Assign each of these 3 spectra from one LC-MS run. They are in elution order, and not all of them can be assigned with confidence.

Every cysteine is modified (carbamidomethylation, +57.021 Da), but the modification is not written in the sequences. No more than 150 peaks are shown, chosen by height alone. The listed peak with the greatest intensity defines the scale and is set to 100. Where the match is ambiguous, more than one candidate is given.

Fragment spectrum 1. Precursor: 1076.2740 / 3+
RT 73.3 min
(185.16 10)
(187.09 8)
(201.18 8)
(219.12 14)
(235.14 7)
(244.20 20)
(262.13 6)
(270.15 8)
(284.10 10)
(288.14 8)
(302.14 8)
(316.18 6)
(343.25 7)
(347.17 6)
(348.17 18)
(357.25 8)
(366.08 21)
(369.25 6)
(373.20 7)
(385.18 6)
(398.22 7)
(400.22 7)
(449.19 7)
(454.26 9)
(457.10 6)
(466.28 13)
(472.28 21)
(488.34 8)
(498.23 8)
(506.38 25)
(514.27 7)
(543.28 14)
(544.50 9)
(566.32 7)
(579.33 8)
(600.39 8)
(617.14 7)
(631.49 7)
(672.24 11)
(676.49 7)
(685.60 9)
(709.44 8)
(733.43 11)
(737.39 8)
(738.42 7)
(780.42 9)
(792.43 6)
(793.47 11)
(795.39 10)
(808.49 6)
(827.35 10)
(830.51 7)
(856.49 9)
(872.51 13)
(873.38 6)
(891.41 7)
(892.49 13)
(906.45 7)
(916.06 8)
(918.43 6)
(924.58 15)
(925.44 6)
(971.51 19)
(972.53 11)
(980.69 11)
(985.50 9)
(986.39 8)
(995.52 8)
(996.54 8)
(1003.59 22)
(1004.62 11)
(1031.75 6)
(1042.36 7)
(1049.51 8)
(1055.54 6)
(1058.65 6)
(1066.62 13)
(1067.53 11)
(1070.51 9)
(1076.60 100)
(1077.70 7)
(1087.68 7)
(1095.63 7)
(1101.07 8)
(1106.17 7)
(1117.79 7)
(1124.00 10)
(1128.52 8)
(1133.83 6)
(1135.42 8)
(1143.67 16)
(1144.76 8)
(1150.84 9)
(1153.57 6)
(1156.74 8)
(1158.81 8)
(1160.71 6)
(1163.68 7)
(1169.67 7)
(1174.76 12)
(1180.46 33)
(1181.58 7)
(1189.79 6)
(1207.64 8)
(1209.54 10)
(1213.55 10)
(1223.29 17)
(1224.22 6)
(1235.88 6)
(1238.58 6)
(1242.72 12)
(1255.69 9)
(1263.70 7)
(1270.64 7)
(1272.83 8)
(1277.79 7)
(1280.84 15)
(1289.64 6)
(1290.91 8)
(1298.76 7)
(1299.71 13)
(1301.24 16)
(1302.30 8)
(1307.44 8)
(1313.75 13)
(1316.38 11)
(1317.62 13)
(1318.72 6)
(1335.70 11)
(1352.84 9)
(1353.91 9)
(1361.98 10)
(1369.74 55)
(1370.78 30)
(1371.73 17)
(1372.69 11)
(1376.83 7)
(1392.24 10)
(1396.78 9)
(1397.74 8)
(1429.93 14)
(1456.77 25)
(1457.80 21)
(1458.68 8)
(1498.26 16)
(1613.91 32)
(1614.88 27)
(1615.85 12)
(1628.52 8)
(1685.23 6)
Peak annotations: 488.34 is y4 | 672.24 is y6 +PS | 872.51 is y8 +LS | 971.51 is y9 +V | 1070.51 is y10 +V | 1369.74 is y13 +LEG | 235.14 is b2 +HP | 348.17 is b3 +I | 1087.68 is b9 | 892.49 is b15^2+ | 1003.59 is y19-18^2+ | 288.14 is b5^2+ or y5^2+ | 1316.38 is b24-18^2+ or y24-18^2+ | 873.38 is y8 iso1 | 972.53 is y9 iso1 | 1370.78 is y13 iso1
Peptide: HPIQVSRRLLSRPQDALEGVVLSPSLEAR at M+3
Match confidence: toss-up

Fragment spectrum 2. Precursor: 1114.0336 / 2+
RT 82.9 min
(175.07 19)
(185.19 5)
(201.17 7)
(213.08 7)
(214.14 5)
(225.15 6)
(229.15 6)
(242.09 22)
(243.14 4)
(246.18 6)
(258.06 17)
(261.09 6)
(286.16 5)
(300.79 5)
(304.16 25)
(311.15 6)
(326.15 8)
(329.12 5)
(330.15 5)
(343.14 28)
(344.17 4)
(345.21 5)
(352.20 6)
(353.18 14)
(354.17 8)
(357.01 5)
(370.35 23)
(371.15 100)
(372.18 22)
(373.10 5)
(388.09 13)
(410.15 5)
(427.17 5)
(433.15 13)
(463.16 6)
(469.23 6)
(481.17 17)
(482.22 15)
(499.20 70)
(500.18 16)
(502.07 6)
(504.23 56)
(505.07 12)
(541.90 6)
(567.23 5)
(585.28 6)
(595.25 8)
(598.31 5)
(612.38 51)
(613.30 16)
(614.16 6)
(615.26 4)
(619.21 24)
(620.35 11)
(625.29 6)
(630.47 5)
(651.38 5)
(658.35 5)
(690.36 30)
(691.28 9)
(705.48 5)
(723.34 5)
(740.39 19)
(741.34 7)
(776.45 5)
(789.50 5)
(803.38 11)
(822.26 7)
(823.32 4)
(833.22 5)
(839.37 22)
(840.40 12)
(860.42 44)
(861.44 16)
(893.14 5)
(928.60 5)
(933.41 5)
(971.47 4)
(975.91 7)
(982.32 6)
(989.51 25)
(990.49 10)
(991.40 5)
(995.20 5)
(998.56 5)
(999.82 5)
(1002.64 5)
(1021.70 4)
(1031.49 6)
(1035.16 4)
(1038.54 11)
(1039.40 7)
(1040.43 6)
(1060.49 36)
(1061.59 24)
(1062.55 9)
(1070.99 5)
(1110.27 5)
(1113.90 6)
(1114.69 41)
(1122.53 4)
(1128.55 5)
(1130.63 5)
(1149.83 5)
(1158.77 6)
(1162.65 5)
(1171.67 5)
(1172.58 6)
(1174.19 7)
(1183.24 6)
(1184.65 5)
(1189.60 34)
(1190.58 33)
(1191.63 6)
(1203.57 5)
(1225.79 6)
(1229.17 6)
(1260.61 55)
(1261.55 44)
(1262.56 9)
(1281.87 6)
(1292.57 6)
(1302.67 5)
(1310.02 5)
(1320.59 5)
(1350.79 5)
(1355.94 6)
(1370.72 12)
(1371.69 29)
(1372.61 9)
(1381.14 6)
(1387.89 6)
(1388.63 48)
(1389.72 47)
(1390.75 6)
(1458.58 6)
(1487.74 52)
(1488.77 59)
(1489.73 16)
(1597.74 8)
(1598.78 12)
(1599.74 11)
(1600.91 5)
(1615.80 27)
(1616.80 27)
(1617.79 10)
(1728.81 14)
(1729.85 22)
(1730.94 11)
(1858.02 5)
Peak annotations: 175.07 is y1 +R | 304.16 is y2 +E | 433.15 is y3 +E | 504.23 is y4 +A | 619.21 is y5 +D | 690.36 is y6 +A | 803.38 is y7 +L | 860.42 is y8 +G | 989.51 is y9 +E | 1060.49 is y10 +A | 1189.60 is y11 +E | 1260.61 is y12 +A | 1388.63 is y13 +Q | 1487.74 is y14 +V | 1615.80 is y15 +Q | 1728.81 is y16 +L | 258.06 is b2 +[+27.9949]-ND | 371.15 is b3 +L | 499.20 is b4 +Q | 612.38 is b5 +L | 740.39 is b6 +Q | 839.37 is b7 +V | 1038.54 is b9 +QA | 286.16 is y2-18 | 971.47 is y9-18 | 1172.58 is y11-17 | 1370.72 is y13-18 | 1371.69 is y13-17 | 1597.74 is y15-18 | 1598.78 is y15-17 | 353.18 is b3-18 | 481.17 is b4-18 | 595.25 is b5-17 | 723.34 is b6-17 | 343.14 is a3 | 372.18 is b3 iso1 | 500.18 is b4 iso1 | 505.07 is y4 iso1 | 613.30 is b5 iso1 | 620.35 is y5 iso1 | 691.28 is y6 iso1 | 741.34 is b6 iso1 | 840.40 is b7 iso1 | 861.44 is y8 iso1 | 990.49 is y9 iso1 | 1039.40 is b9 iso1 | 1061.59 is y10 iso1 | 1261.55 is y12 iso1 | 1372.61 is y13-17 iso1 | 1389.72 is y13 iso1 | 1488.77 is y14 iso1 | 1599.74 is y15-17 iso1 | 1616.80 is y15 iso1
Peptide: [+27.9949]-NDLQLQVQAEAEGLADAEER
Match confidence: likely

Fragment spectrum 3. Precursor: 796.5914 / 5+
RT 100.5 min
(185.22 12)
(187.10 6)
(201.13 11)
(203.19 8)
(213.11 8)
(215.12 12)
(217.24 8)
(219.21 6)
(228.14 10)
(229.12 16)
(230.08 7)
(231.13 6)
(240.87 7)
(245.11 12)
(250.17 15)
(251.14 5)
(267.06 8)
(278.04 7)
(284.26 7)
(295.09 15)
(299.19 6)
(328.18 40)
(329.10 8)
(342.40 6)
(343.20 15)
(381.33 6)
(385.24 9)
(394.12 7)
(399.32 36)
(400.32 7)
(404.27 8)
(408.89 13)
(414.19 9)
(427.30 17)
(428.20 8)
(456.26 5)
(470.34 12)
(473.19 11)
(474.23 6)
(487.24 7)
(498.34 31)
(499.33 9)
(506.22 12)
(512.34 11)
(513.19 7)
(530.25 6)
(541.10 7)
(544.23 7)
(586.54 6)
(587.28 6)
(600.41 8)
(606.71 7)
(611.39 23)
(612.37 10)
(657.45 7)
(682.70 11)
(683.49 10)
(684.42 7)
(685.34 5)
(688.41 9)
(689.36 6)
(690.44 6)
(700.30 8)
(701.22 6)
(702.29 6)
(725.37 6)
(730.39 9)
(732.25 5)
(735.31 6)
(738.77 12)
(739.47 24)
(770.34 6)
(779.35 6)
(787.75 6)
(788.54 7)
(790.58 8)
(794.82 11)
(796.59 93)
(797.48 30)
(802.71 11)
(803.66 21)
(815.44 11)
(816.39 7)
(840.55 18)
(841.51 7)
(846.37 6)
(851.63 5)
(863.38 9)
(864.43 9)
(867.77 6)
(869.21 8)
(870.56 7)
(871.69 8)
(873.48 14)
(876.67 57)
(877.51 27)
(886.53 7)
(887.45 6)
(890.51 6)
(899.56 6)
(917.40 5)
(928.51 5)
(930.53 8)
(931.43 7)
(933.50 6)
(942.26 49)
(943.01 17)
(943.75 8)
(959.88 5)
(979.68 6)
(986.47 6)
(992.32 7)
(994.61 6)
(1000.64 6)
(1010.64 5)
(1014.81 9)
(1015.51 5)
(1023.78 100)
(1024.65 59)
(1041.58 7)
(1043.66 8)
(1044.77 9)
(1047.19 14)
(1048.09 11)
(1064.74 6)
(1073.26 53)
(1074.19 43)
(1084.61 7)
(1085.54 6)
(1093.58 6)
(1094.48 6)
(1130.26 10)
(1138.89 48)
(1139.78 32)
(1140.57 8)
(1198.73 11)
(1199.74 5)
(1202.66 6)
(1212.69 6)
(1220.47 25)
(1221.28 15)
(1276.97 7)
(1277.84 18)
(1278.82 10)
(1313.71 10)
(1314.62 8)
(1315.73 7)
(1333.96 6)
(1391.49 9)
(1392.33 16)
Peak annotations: 404.27 is y4 | 688.41 is y6 +FH | 408.89 is y7^2+ +K | 873.48 is y8 +G | 1010.64 is y9 +H | 1198.73 is y11 +ST | 1313.71 is y12 +D | 803.66 is y14^2+ +Q[+0.9840]Y | 1023.78 is y17^2+ +YMF | 1073.26 is y18^2+ +V | 1138.89 is y19^2+ +M | 1220.47 is y20^2+ +Y | 1277.84 is y21^2+ +N | 215.12 is b2 +VD | 328.18 is b3 +I | 427.30 is b4 +V | 498.34 is b5 +A | 611.39 is b6 +I | 725.37 is b7 +N | 840.55 is b8 +D | 1084.61 is b10 +PF | 1093.58 is y10-18 | 187.10 is a2 | 399.32 is a4 | 470.34 is a5 | 1391.49 is b23^2+ or y23^2+ | 499.33 is b5 iso1 | 612.37 is b6 iso1 | 841.51 is b8 iso1 | 1085.54 is b10 iso1 | 1199.74 is y11 iso1 | 1314.62 is y12 iso1
Peptide: VDIVAINDPFIDLNYMVYMFQ[+0.9840]YDSTHGKFHGTVK
Match confidence: toss-up
Other possibilities: VDIVAINDPFIDLNYMVYMFQYDSTHGKFHGTVK at M+1, long shot

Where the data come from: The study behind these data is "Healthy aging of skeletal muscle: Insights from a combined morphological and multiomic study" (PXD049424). The sample material stems from Homo sapiens. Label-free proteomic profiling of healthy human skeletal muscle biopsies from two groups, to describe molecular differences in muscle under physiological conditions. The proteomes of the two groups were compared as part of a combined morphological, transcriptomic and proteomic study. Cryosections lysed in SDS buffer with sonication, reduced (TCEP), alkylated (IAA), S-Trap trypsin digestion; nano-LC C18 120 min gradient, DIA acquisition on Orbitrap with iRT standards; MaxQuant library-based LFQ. Experimental condition: material: skeletal muscle biopsy; clinical group: healthy (no neuromuscular disorder); extract: whole tissue protein lysate, tryptic digest. Digested with trypsin. Acquisition: HCD on Orbitrap Fusion Lumos. Fragments were measured at unit resolution, so match them within 0.5 m/z.